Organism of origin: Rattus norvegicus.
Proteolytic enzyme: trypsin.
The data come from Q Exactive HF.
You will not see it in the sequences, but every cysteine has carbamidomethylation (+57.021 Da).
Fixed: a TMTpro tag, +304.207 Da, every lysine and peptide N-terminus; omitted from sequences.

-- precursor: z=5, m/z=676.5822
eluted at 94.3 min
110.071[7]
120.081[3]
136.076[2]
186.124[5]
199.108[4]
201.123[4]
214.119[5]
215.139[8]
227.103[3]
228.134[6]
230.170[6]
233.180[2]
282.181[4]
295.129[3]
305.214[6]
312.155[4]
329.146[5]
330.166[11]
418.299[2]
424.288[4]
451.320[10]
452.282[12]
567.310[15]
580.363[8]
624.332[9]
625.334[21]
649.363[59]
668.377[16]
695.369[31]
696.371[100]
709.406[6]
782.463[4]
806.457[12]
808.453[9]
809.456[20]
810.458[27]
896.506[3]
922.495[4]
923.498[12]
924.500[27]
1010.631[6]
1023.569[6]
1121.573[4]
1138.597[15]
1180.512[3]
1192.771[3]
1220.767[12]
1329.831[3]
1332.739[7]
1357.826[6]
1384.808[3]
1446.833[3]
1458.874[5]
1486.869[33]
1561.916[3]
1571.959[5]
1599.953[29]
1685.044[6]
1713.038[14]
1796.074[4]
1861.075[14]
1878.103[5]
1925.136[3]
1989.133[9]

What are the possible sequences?
1. ICKPLHELIM[Oxidation]QLLEETPEEK [0.99]

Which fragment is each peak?
b(7)	1486.869
b(8)	1599.953
b(9)	1713.038
b(5)	1220.767
y(4)	806.457
y(1)	451.320
y(2)	580.363
imm H	110.071
b(3)	1010.631
b(6)	1357.826
cleaved tag	305.214
y(3)	709.406
a(9)	1685.044
a(7)	1458.874
a(8)	1571.959
b(10)-CH4SO	1796.074
a(5)	1192.771
a(6)	1329.831
b(1)	418.299

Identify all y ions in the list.
y1, y2, y3 and y4.

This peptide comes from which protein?
Platelet-activating factor acetylhydrolase IB subunit alpha2 (Pafah1b2, O35264), residues 205 to 224.

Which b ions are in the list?
b1, b3, b5, b6, b7, b8 and b9.

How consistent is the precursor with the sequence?
Using the theoretical m/z of 676.5825, one obtains an error of -0.4 ppm.